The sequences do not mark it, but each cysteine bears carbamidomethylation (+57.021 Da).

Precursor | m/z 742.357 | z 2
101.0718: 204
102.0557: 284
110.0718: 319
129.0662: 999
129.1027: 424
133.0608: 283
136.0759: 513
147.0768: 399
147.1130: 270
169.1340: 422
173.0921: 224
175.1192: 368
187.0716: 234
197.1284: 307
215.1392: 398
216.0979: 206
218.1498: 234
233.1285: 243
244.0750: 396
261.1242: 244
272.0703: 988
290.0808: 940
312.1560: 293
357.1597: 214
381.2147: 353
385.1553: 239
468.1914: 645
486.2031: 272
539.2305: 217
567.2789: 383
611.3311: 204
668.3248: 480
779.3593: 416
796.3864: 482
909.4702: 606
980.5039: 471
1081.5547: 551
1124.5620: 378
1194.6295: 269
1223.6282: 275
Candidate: ECLTAIQTGEYAK
Confidence: confident
Modifications: only the fixed ones; Calculated mass: 1482.7024 Da; Matched intensity: 61%; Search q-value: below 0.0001; Source protein: Ketol-acid reductoisomerase (NADP(+)) (ilvC, Q7WCP6); Neutral mass: 1482.699 Da; Order not fixed by the main ion series: E1-C2, G9-E10
Fragment matches: 101.0718 (immonium Q), 102.0557 (a1), 129.1027 (y1-H2O), 136.0759 (immonium Y), 147.1130 (y1), 173.0921 (internal TA), 187.0716 (internal GE), 197.1284 (internal LT-H2O), 215.1392 (internal LT), 218.1498 (y2), 272.0703 (b2-H2O), 290.0808 (b2), 381.2147 (y3), 385.1553 (b3-H2O), 486.2031 (b4-H2O), 567.2789 (y5), 668.3248 (y6), 779.3593 (y7-NH3), 796.3864 (y7), 909.4702 (y8), 980.5039 (y9), 1081.5547 (y10), 1194.6295 (y11)

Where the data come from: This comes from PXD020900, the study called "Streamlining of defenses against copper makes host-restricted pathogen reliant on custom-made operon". organism=Bordetella bronchiseptica. Conditions of this sample: material: cells; medium: Stainer-Scholte medium. Protein digestion was performed with trypsin. The instrument in this experiment was Q Exactive.